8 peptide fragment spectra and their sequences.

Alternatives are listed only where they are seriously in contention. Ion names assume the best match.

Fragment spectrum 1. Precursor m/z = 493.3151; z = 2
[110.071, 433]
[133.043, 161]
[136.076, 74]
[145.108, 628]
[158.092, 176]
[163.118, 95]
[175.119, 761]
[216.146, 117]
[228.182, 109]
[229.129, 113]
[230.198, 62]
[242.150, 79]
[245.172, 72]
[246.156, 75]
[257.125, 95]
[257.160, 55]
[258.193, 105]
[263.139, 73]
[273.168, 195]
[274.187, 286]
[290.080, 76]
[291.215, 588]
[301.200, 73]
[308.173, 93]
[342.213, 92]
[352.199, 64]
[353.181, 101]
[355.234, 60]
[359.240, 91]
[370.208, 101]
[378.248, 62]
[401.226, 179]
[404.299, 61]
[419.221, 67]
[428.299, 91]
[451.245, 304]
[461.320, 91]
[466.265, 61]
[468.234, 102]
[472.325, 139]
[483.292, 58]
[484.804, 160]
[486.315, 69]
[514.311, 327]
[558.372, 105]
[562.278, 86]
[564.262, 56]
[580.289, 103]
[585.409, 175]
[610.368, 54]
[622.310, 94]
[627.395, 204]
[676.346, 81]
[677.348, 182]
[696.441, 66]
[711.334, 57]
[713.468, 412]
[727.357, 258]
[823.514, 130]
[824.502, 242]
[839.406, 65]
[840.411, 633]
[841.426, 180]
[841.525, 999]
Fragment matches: y1 at 175.119, y2 at 246.156, y3 at 359.240, y4 at 472.325, y5 at 585.409, y6 at 713.468, b1 at 273.168, b2 at 401.226, b3 at 514.311, b4 at 627.395, y1-NH3 at 158.092, y2-NH3 at 229.129, y3-NH3 at 342.213, y6-NH3 at 696.441, b4-NH3 at 610.368, a1 at 245.172, a3 at 486.315, parent-NH3^2 at 484.804, internal QLI at 355.234, whole tag at 145.108
Top hit: (itraq4)-QQLILAR (prob. 0.99)
Monoisotopic mass: 984.6202 Da
Precursor error: -4.6 ppm
Bonds covered: 6 of 6
Protein: 26S proteasome non-ATPase regulatory subunit 8 (Psmd8, Q9CX56)
Position in protein: 142-148
Order not fixed by the main ion series: none

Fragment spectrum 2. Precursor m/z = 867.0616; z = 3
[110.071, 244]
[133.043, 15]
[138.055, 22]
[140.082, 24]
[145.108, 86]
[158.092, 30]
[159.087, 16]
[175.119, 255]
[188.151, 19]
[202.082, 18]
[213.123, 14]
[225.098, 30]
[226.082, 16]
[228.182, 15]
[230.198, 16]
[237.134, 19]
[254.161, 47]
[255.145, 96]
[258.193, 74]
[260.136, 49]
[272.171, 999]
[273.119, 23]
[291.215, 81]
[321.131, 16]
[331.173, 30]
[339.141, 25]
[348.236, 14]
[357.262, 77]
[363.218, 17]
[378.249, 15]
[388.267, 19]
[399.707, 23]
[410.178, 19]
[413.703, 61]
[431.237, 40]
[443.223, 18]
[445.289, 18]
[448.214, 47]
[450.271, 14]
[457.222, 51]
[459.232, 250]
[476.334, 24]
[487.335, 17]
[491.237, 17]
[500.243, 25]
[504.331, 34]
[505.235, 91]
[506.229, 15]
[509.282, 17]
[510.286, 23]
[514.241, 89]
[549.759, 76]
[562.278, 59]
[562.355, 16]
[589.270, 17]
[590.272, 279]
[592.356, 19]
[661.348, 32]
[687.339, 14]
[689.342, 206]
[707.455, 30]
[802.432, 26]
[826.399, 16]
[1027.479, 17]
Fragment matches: y1 at 175.119, y2 at 272.171, b1 at 260.136, b2 at 331.173, b3 at 459.232, b4 at 590.272, b5 at 689.342, b6 at 826.399, b6^2 at 413.703, b7^2 at 457.222, b8 at 1027.479, b8^2 at 514.241, b9^2 at 549.759, y1-NH3 at 158.092, y2-H2O at 254.161, y2-NH3 at 255.145, b7-H2O^2 at 448.214, b8-H2O^2 at 505.235, a3 at 431.237, a4 at 562.278, a5 at 661.348, internal SN at 202.082, internal HS at 225.098, internal VH at 237.134, internal SNA at 273.119, internal HSN-H2O at 321.131, internal HSN at 339.141, internal HSNA at 410.178, imm. H at 110.071, whole tag at 145.108
Top hit: (itraq4)-DAQMVHSNALNEDTQDELGDPR (prob. 0.99)
Monoisotopic mass: 2598.1738 Da
Precursor error: -4.2 ppm
Bonds covered: 11 of 21
Protein: Alpha-2-macroglobulin receptor-associated protein (Lrpap1, P55302)
Position in protein: 132-153
Order not fixed by the main ion series: L10-D20

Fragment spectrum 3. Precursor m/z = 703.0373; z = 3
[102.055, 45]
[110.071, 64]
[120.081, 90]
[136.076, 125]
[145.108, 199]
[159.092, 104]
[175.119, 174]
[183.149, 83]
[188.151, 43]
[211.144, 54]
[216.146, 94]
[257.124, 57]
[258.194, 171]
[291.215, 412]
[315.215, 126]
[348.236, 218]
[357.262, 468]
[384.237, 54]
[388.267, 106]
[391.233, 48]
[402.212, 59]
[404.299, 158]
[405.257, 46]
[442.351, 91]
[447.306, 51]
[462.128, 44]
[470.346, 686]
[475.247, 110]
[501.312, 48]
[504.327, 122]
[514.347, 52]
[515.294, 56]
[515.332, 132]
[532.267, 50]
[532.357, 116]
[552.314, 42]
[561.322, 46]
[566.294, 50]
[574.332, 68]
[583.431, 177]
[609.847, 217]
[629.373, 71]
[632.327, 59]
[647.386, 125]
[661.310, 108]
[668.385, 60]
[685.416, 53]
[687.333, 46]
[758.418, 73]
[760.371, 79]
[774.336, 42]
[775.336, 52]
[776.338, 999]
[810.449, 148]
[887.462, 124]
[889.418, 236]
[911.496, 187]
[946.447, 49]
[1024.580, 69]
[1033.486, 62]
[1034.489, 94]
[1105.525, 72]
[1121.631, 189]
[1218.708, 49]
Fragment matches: y1 at 291.215, y2 at 404.299, y3 at 532.357, y4 at 647.386, y5 at 810.449, y6 at 911.496, y7 at 1024.580, y8 at 1121.631, y8^2 at 561.322, y9^2 at 609.847, b1 at 216.146, b2 at 315.215, b3 at 475.247, b4 at 532.267, b5 at 661.310, b6 at 776.338, b7 at 889.418, y3-H2O at 514.347, y3-NH3 at 515.332, y4-H2O at 629.373, y8-H2O^2 at 552.314, a1 at 188.151, internal LP-CO at 183.149, internal LP at 211.144, internal C(cam)GED at 462.128, internal PPLTYD at 687.333, imm. E at 102.055, imm. Y at 136.076, whole tag at 145.108
Top hit: (itraq4)-AVC(cam)GEDLPPLTYDQLK(itraq4) (prob. 0.99)
Monoisotopic mass: 2106.0911 Da
Precursor error: -0.5 ppm
Bonds covered: 15 of 15
Protein: Lanosterol 14-alpha demethylase (Cyp51a1, Q8K0C4)
Position in protein: 343-358
Order not fixed by the main ion series: none

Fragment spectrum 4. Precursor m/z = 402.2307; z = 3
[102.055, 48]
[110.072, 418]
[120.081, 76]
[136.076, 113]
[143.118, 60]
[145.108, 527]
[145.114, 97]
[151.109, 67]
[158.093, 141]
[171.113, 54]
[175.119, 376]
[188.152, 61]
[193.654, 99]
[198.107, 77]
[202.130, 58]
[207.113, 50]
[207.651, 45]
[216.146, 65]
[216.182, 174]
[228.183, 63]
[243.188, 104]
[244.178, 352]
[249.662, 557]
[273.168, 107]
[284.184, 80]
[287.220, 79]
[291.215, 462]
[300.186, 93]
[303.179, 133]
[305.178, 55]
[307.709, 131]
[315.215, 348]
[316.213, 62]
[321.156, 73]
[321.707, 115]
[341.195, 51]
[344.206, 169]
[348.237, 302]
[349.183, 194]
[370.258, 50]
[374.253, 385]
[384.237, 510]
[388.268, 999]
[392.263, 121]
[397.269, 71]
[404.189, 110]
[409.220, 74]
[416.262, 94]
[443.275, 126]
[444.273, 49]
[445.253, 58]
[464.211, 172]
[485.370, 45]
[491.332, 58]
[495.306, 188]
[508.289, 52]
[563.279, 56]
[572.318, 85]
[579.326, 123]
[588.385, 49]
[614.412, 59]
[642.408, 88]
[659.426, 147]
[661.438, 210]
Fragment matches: y1 at 175.119, y3 at 349.183, y4 at 464.211, y5 at 563.279, b1^2 at 151.109, b2^2 at 207.651, b4 at 642.408, b4^2 at 321.707, y1-NH3 at 158.093, b2-NH3 at 397.269, a3 at 485.370, a4 at 614.412, imm. E at 102.055, whole tag at 145.108
Top hit: (itraq4)-RLVEVDSSR (prob. 0.90)
Monoisotopic mass: 1203.6693 Da
Precursor error: +0.8 ppm
Bonds covered: 6 of 8
Protein: Lamin-B2 (Lmnb2, P21619)
Position in protein: 218-226
Order not fixed by the main ion series: V3-E4

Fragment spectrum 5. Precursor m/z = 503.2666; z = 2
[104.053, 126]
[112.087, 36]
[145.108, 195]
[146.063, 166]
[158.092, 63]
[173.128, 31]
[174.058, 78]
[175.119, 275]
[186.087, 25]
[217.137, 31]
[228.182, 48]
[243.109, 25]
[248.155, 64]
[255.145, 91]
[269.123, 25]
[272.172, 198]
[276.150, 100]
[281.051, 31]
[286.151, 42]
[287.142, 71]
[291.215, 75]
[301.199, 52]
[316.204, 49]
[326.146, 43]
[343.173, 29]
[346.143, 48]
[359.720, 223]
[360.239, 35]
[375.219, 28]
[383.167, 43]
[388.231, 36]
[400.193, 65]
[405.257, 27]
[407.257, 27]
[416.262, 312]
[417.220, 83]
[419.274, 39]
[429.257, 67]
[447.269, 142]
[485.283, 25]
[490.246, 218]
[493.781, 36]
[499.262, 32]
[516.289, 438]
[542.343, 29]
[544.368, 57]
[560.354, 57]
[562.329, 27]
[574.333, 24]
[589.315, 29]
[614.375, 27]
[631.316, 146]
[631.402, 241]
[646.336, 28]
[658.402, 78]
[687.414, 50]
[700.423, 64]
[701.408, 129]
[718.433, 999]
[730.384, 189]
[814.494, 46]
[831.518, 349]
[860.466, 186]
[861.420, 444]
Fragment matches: y1 at 175.119, y4 at 417.220, y5 at 516.289, y6 at 631.316, y7 at 730.384, b1 at 276.150, b2 at 375.219, b3 at 490.246, b4 at 589.315, b5 at 646.336, y1-NH3 at 158.092, y2-NH3 at 286.151, y3-NH3 at 343.173, y4-NH3 at 400.193, y5-NH3 at 499.262, a1 at 248.155, internal GGQ at 243.109, imm. M at 104.053, imm. R-NH3 at 112.087, whole tag at 145.108
Top hit: (itraq4)-MVDVGGQR (prob. 0.99)
Monoisotopic mass: 1004.5195 Da
Precursor error: -0.8 ppm
Bonds covered: 6 of 7
Order not fixed by the main ion series: G6-Q7

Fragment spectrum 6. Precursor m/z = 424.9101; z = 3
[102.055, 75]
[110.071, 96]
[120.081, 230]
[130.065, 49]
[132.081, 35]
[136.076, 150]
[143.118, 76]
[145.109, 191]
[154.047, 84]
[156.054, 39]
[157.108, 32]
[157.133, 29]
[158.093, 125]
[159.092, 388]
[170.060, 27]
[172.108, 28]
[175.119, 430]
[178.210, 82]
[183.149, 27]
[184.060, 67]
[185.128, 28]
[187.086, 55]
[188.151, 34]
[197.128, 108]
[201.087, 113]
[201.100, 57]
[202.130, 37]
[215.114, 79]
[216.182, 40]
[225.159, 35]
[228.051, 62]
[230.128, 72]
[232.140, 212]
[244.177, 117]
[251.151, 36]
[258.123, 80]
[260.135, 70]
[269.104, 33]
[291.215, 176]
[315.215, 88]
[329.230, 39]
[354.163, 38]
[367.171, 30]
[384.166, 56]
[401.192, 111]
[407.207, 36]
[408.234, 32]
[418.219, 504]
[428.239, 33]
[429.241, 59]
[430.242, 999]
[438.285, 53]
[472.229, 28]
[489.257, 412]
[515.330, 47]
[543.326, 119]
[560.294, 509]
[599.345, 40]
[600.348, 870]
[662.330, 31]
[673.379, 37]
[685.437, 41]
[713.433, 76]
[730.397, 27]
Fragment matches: y1 at 175.119, y2 at 232.140, y3 at 418.219, y4 at 489.257, y5 at 560.294, y6 at 673.379, y7 at 730.397, b1 at 244.177, b2 at 315.215, b3 at 430.242, b4 at 543.326, b5 at 600.348, b6 at 713.433, y1-H2O at 157.108, y1-NH3 at 158.093, y2-NH3 at 215.114, y3-NH3 at 401.192, y3-NH3^2 at 201.100, y4-NH3 at 472.229, a1 at 216.182, a4 at 515.330, a6 at 685.437, internal LA-CO at 157.133, internal LA at 185.128, internal AW-CO at 230.128, internal AW at 258.123, imm. W at 159.092, whole tag at 145.109
Top hit: (itraq4)-VADIGLAAWGR (prob. 0.99)
Monoisotopic mass: 1271.7108 Da
Precursor error: -1.8 ppm
Bonds covered: 10 of 10
Order not fixed by the main ion series: none

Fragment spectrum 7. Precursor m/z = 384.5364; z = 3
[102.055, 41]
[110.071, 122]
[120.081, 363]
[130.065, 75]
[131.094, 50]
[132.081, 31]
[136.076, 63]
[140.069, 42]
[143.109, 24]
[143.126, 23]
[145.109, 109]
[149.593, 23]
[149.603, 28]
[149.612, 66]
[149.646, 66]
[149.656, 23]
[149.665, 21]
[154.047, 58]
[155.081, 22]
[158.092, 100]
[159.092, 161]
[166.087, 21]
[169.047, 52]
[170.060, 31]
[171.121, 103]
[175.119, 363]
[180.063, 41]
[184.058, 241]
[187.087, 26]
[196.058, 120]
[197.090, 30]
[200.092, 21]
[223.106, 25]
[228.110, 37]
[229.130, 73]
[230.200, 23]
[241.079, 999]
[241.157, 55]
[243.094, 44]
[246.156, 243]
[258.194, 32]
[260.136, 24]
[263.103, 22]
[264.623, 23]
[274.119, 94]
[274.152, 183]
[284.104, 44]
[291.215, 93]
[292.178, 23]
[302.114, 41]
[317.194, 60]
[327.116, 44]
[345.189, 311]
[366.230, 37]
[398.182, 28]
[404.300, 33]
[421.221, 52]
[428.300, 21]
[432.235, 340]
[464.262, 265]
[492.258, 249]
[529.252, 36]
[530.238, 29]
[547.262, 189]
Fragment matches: y1 at 175.119, y2 at 246.156, y3 at 432.235, y4 at 547.262, b1 at 274.152, b2 at 345.189, b3 at 492.258, y1-NH3 at 158.092, y2-NH3 at 229.130, y4-H2O at 529.252, y4-NH3 at 530.238, a2 at 317.194, a3 at 464.262, internal DW-CO at 274.119, internal DW at 302.114, imm. E at 102.055, imm. F at 120.081, imm. W at 159.092, whole tag at 145.109
Top hit: (itraq4)-EAFIDWAR (prob. 0.99)
Monoisotopic mass: 1150.5893 Da
Precursor error: -1.7 ppm
Bonds covered: 7 of 7
Protein: ERO1-like protein beta (Ero1b, Q8R2E9)
Position in protein: 149-156
Order not fixed by the main ion series: none

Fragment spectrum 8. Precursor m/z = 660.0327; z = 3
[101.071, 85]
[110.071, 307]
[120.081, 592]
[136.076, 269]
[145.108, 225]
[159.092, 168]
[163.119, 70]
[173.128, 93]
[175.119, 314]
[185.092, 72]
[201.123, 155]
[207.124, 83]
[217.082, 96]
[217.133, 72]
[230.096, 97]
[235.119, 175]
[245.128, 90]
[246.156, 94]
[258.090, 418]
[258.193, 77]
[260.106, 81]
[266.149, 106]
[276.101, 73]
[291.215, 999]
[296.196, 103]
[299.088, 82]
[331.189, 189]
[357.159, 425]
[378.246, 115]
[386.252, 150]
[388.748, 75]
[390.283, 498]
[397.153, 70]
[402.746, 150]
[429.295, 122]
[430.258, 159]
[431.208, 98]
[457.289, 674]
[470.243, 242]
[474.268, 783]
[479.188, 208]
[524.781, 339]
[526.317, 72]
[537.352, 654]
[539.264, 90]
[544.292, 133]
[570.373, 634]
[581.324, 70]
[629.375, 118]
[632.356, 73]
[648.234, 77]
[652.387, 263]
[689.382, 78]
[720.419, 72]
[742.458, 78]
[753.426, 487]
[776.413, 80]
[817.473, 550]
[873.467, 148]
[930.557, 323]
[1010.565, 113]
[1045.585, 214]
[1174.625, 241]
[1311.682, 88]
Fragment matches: y1 at 175.119, y5 at 720.419, y6 at 817.473, y7 at 930.557, y8 at 1045.585, y9 at 1174.625, y10 at 1311.682, b1 at 258.193, b3 at 386.252, b4 at 457.289, b5 at 570.373, b7^2 at 402.746, b9^2 at 524.781, b10^2 at 581.324, a4 at 429.295, internal PFW at 431.208, internal PHED at 479.188, internal LPFW at 544.292, imm. H at 110.071, imm. F at 120.081, imm. W at 159.092, whole tag at 145.108
Top hit: (itraq4)-LAGALPHEDLPFWLVR (prob. 0.90)
Monoisotopic mass: 1977.0958 Da
Precursor error: -9.9 ppm
Bonds covered: 11 of 15
Protein: Lipase maturation factor 2 (Lmf2, Q8C3X8)
Position in protein: 156-171
Order not fixed by the main ion series: A2-G3, F12-V15

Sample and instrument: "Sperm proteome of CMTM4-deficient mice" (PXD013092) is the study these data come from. The material is from Mus musculus. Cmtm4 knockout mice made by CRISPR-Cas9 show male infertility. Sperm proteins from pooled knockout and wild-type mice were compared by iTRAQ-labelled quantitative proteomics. Protease: trypsin. Acquisition instrument: Q Exactive.